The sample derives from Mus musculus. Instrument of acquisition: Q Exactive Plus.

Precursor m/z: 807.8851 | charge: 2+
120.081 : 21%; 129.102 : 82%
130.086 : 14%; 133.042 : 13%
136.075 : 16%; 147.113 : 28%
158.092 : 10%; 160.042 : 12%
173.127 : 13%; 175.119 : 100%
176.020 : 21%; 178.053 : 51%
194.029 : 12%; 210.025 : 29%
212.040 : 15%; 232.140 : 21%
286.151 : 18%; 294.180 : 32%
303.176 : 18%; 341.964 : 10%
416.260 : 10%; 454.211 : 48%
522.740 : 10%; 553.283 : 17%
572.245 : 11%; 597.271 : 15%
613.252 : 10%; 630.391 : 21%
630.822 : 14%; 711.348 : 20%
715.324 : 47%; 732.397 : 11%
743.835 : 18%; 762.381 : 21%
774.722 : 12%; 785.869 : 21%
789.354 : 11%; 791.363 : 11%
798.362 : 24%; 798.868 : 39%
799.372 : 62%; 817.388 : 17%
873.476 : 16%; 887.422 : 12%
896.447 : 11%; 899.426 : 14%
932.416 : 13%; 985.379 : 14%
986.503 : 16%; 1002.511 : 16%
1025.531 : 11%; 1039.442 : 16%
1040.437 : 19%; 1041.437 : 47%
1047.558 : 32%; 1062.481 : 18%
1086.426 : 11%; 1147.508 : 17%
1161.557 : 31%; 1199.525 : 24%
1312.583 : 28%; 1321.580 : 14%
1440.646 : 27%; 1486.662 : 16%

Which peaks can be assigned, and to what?
147.113 y1, 294.180 y2, 454.211 y3, 553.283 y4, 817.388 y6, 932.416 y7, 1147.508 y9, 715.324 y12²⁺, 1486.662 y13, 743.835 y13²⁺, 798.362 b8, 899.426 b9, 1062.481 b10, 1161.557 b11, 1321.580 b12, 129.102 y1-H2O, 130.086 y1-NH3, 522.740 b10-H2O²⁺, 798.868 parent-H2O²⁺, 799.372 parent-NH3²⁺, 613.252 int. PGQSQD, 120.081 Imm-F, 133.042 Imm-C(cam), 136.075 Imm-Y

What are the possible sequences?
1. KGPGQSQDTYVC(+57.02)FK	confident